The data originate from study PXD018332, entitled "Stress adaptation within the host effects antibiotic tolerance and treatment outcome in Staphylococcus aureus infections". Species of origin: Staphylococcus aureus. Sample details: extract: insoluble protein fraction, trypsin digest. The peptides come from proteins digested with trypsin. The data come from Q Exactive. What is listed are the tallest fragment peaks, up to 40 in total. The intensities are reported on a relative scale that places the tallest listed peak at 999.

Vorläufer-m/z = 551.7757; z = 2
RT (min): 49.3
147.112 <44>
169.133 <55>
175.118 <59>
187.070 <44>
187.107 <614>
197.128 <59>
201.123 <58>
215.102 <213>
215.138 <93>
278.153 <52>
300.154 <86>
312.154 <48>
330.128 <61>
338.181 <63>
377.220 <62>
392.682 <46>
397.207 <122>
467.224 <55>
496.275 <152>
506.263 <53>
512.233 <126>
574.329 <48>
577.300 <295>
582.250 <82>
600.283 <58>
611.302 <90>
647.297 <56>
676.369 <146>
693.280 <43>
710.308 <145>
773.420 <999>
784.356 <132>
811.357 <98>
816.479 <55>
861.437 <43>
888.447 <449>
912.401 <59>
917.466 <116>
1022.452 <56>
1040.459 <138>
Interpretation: DVDPVAEVMK - 0.99
Modifications: none | Chemical formula: C47H79N11O17S | Calculated monoisotopic mass: 1101.5376 Da | Error: -0.7 ppm | Intensity explained: 67% | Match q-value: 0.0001 | Protein: Alcohol dehydrogenase (adh, Q99W07) | Residues: 215-224 | Taxon: Staphylococcus aureus | Precursor neutral mass: 1101.537 Da | Order not fixed by the main ion series: D1-V2
Ion assignments: 147.112 y1; 278.153 y2; 377.220 y3; 506.263 y4; 577.300 y5; 676.369 y6; 773.420 y7; 888.447 y8; 215.102 b2; 330.128 b3; 187.107 a2; 169.133 int. PV-CO; 197.128 int. PV; 300.154 int. VAE; 312.154 int. VDP; 397.207 int. PVAE; 496.275 int. PVAEV